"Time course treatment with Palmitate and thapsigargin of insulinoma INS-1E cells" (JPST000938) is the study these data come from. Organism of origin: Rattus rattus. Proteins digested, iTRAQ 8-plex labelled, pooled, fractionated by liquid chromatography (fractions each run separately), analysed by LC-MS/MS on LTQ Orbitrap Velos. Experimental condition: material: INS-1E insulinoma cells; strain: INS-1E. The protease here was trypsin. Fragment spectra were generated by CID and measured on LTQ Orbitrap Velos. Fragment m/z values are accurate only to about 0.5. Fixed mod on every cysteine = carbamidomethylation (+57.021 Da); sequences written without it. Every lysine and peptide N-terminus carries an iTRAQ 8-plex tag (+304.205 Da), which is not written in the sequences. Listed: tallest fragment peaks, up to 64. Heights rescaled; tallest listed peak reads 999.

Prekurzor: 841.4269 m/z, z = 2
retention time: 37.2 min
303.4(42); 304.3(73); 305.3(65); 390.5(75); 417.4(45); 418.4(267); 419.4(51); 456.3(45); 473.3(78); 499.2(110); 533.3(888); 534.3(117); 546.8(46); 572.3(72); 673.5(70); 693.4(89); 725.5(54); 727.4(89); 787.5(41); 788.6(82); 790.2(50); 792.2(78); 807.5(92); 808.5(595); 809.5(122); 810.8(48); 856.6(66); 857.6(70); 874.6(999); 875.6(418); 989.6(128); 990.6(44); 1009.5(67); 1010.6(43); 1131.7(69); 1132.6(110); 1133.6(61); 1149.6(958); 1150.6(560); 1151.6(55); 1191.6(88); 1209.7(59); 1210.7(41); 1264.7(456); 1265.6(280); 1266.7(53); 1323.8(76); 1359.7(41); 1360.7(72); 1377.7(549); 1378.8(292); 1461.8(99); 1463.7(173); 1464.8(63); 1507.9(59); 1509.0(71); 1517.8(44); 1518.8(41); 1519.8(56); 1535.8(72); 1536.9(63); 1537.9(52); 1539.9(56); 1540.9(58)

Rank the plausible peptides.
LDCDSNTVNLAR
Certainty: firm

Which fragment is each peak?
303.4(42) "n/a"; 304.3(73) "n/a"; 305.3(65) "n/a"; 390.5(75) "a1"; 417.4(45) "n/a"; 418.4(267) "b1"; 419.4(51) "b1 isotope"; 456.3(45) "y4-NH3"; 473.3(78) "y4"; 499.2(110) "n/a"; 533.3(888) "b2"; 534.3(117) "b2 isotope"; 546.8(46) "n/a"; 572.3(72) "y5"; 673.5(70) "y6"; 693.4(89) "b3"; 725.5(54) "n/a"; 727.4(89) "n/a"; 787.5(41) "y7"; 788.6(82) "n/a"; 790.2(50) "n/a"; 792.2(78) "n/a"; 807.5(92) "n/a"; 808.5(595) "b4"; 809.5(122) "b4 isotope"; 810.8(48) "n/a"; 856.6(66) "y8-H2O"; 857.6(70) "y8-NH3"; 874.6(999) "y8"; 875.6(418) "y8 isotope"; 989.6(128) "y9"; 990.6(44) "y9 isotope"; 1009.5(67) "b6"; 1010.6(43) "b6 isotope"; 1131.7(69) "y10-H2O"; 1132.6(110) "y10-NH3"; 1133.6(61) "y10-NH3 isotope"; 1149.6(958) "y10"; 1150.6(560) "y10 isotope"; 1151.6(55) "n/a"; 1191.6(88) "b8-H2O"; 1209.7(59) "b8"; 1210.7(41) "b8 isotope"; 1264.7(456) "y11"; 1265.6(280) "y11 isotope"; 1266.7(53) "n/a"; 1323.8(76) "b9"; 1359.7(41) "n/a"; 1360.7(72) "n/a"; 1377.7(549) "n/a"; 1378.8(292) "n/a"; 1461.8(99) "n/a"; 1463.7(173) "n/a"; 1464.8(63) "n/a"; 1507.9(59) "b11"; 1509.0(71) "n/a"; 1517.8(44) "n/a"; 1518.8(41) "n/a"; 1519.8(56) "n/a"; 1535.8(72) "n/a"; 1536.9(63) "n/a"; 1537.9(52) "n/a"; 1539.9(56) "n/a"; 1540.9(58) "n/a"